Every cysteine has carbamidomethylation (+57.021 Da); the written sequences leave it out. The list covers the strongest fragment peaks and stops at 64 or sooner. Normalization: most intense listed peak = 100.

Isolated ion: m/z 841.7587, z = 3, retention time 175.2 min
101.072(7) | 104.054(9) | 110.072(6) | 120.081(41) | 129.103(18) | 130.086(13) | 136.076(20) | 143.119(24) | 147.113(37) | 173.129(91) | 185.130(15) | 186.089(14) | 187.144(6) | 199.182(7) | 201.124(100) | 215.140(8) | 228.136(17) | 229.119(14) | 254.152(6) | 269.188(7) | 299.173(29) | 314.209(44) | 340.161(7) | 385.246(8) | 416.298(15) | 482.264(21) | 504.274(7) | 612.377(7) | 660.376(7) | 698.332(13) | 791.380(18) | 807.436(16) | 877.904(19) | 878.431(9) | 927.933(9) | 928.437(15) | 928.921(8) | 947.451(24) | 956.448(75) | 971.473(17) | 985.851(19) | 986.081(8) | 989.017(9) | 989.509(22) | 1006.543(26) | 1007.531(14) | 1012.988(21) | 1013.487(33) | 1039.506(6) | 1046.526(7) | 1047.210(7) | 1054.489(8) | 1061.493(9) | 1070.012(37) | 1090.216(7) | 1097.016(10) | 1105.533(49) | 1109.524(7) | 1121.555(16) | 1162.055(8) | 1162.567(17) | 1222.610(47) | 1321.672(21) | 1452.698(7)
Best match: SLIANLGTGDEMVTDQAFEDRLK (prob. 0.99)
Molecular formula: C107H175N29O39S
Calculated mass: 2522.2323 Da
Precursor error: +8.7 ppm
Protein: Laminin subunit gamma-1 (LAMC1, P11047)
Position in protein: 1054-1076
Protein's organism: Homo sapiens
Neutral mass: 2522.254 Da
Residues the ladder does not order: S1-L2, T8-D10, Q16-A17, E19-D20, R21-L22
Assigned peaks: b(2) = 201.124; a(2) = 173.129; y(17)++ = 956.448; y(20)++ = 1105.533; y(10) = 1222.610; b(3) = 314.209; imm(F) = 120.081; y(19)++ = 1070.012; y(1) = 147.113; y(18)++ M+1 = 1013.487; int IAN = 299.173; y(8) = 1006.543; y(17)-H2O++ = 947.451; y(8)-NH3 = 989.509; y(11) = 1321.672; y(18)++ = 1012.988; b(5)-NH3 = 482.264; y(1)-H2O = 129.103; y(13)++ = 791.380; int NL = 228.136; y(21)++ M+1 = 1162.567; y(9) = 1121.555; y(6) = 807.436; y(3) = 416.298; int IA = 185.130; y(16)++ M+1 = 928.437; int AN = 186.089; y(1)-NH3 = 130.086; y(20)-NH3++ = 1097.016; y(19)-NH3++ = 1061.493; y(16)++ = 927.933; imm(M) = 104.054; b(11)-NH3 = 1054.489; b(4) = 385.246; y(21)++ = 1162.055; y(12) = 1452.698; imm(Q) = 101.072; b(6) = 612.377; y(5) = 660.376

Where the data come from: Source species: Homo sapiens. Fragmentation by HCD.